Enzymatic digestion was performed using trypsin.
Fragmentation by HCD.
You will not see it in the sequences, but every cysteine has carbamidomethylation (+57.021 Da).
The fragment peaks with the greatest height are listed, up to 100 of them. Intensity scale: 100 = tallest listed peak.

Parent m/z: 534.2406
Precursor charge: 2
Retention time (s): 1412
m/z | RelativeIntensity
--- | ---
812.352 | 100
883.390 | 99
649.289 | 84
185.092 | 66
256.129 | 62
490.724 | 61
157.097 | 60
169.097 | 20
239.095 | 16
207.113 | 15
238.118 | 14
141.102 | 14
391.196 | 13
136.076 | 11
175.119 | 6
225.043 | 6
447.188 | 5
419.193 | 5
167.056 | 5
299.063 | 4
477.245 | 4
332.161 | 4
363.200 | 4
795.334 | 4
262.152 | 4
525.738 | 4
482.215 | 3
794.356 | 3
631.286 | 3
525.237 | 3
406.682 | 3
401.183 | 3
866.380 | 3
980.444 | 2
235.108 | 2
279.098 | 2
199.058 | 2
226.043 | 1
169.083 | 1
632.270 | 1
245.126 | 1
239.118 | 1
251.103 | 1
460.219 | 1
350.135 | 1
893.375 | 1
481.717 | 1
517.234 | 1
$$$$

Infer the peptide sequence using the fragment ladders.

The precursor at m/z 534.2406, charge 2+, has a neutral mass of 1066.467 Da.

From the C-terminus, the y series, with water plus one proton (19.018) as its origin:
y1 175.119: +156.101 = R
y2 262.152: +87.033 = S
y3 363.200: +101.048 = T
y4 477.245: +114.045 = N
y6 649.289: +172.044 = maybe D + G; order not shown
y7 812.352: +163.063 = Y
y8 883.390: +71.038 = A
y9 980.444: +97.054 = P
Mass difference, last y ion to MH+: 87.03 = S

Stepping through the b ions from the N-terminus, beginning from a proton (1.007):
b2 185.092: +184.085 = maybe P + S; order not shown
b3 256.129: +71.037 = A
b4 419.193: +163.064 = Y
b? 893.375: +474.182 = a gap, not read here
Last b -> MH+ - H2O (whole peptide): 156.09 = R

Putting the steps together: SPAY[gap 172.044]NTSR. This is not a full sequence.

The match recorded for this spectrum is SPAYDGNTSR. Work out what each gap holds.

Gap 172.044 -> DG (172.048)
Whole peptide: calculated 1066.468 Da, measured 1066.467.

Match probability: 99%
Assigned peaks:
- y1, 175.119
- y2, 262.152
- y3, 363.200
- y4, 477.245
- y6, 649.289
- y7, 812.352
- y7++, 406.682
- y8, 883.390
- y9, 980.444
- y9++, 490.724
- b2, 185.092
- b3, 256.129
- b4, 419.193
- b9, 893.375
- y2-NH3, 245.126
- y4-NH3, 460.219
- y5-NH3, 517.234
- y6-H2O, 631.286
- y6-NH3, 632.270
- y7-NH3, 795.334
- y9-H2O++, 481.717
- y9-NH3++, 482.215
- b3-H2O, 238.118
- b4-H2O, 401.183
- a2, 157.097
- a4, 391.196
- precursor-H2O++, 525.237
- int(PA-CO), 141.102
- int(PA), 169.097
- int(AY-CO), 207.113
- int(AY), 235.108
- int(YD-CO), 251.103
- int(YD), 279.098
- int(PAY), 332.161
- int(AYD), 350.135
- int(PAYD), 447.188
- Imm-Y, 136.076
- precursor-H2O++ iso1, 525.738